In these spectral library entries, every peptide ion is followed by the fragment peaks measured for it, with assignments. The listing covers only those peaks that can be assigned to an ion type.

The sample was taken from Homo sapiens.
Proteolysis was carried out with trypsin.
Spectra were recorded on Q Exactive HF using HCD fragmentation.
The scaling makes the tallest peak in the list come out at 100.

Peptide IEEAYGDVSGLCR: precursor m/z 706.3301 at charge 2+
m=102.055 i=14 "imm(E)"
m=136.076 i=38 "imm(Y)"
m=175.120 i=28 "y1"
m=201.088 i=9 "int. EA"
m=215.139 i=63 "a2"
m=243.134 i=72 "b2"
m=259.093 i=12 "int. EE"
m=330.129 i=18 "int. EEA"
m=372.177 i=33 "b3"
m=443.212 i=15 "b4"
m=448.229 i=18 "y4"
m=535.266 i=31 "y5"
m=634.337 i=37 "y6"
m=749.364 i=15 "y7"
m=806.383 i=100 "y8"
m=969.447 i=77 "y9"
m=1040.482 i=47 "y10"
m=1151.519 i=11 "y11-H2O"
m=1169.532 i=62 "y11"
m=1298.576 i=12 "y12"
Reliability: 0.99

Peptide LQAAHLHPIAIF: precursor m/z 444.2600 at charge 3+
m=110.072 i=6 "imm(H)"
m=120.081 i=100 "imm(F)"
m=166.087 i=53 "y1"
m=225.124 i=5 "b2-NH3"
m=242.150 i=14 "b2"
m=282.181 i=8 "int. PIA"
m=313.188 i=5 "b3"
m=386.218 i=11 "b7²⁺"
m=434.744 i=9 "b8²⁺"
m=491.286 i=13 "b9²⁺"
m=526.804 i=10 "b10²⁺"
m=634.369 i=6 "b6"
m=743.437 i=4 "a7"
m=771.428 i=24 "b7"
Reliability: 0.99

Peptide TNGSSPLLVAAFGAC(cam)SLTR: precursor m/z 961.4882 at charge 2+
m=120.081 i=25 "imm(F)"
m=133.044 i=10 "imm(C(cam))"
m=172.072 i=10 "int. NG"
m=175.120 i=19 "y1"
m=183.150 i=11 "int. PL-CO"
m=211.144 i=12 "int. PL"
m=216.099 i=8 "b2"
m=242.151 i=10 "int. VAA"
m=324.230 i=15 "int. PLL"
m=640.299 i=8 "b7-NH3"
m=753.380 i=8 "b8-NH3"
m=764.369 i=38 "y7"
m=911.446 i=23 "y8"
m=982.478 i=40 "y9"
m=1053.514 i=100 "y10"
m=1152.591 i=61 "y11"
m=1265.661 i=36 "y12"
m=1475.799 i=33 "y14"
m=1562.836 i=7 "y15"
Reliability: 0.90